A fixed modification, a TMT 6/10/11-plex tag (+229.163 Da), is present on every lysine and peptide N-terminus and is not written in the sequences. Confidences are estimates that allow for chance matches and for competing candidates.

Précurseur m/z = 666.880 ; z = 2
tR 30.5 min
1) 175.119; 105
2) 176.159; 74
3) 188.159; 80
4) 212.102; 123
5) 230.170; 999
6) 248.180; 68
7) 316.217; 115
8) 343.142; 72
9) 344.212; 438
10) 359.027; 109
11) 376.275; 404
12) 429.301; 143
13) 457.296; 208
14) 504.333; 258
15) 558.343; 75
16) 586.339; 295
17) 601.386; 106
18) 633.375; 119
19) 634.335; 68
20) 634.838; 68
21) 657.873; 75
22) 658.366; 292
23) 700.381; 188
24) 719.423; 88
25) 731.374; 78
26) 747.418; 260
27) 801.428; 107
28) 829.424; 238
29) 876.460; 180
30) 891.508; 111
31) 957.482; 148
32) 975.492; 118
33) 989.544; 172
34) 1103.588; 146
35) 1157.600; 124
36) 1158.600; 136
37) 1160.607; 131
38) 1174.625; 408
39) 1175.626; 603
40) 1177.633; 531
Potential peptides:
- NLENEQK | 99%
Mods: only the fixed ones | Formula: C51[13C]8H99N13[15N]2O19 | Calculated monoisotopic mass: 1331.7451 Da | Explained intensity: 58% | Cleavages seen: 6 of 6 | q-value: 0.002 | From protein: Rho-associated protein kinase (Rok, Q9U779) | Organism: Drosophila melanogaster | Observed mass: 1331.745 Da
Fragment ions:
ion	m/z
y1+ +K	376.275
y2+ +Q	504.333
y3+ +E	633.375
y4+ +N	747.418
y5+ +E	876.460
y6+ +L	989.544
b1+ +N	344.212
b2+ +L	457.296
b3+ +E	586.339
b4+ +N	700.381
b5+ +E	829.424
b6+ +Q	957.482
a1+	316.217
a2+	429.301
a3+	558.343
a5+	801.428
prec-H2O++	657.873
prec-NH3++	658.366
intact tag	230.170

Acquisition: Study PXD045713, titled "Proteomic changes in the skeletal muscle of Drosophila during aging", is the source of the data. Species sampled: Drosophila melanogaster. Recorded for this sample: run type: fraction series; strain: w1118; material: thorax (skeletal muscle), male; mixed conditions: age 1 week and 8 weeks; fraction: 4. Peptides were produced with trypsin as the protease. Instrument used: Orbitrap Fusion. Fragmentation used: HCD.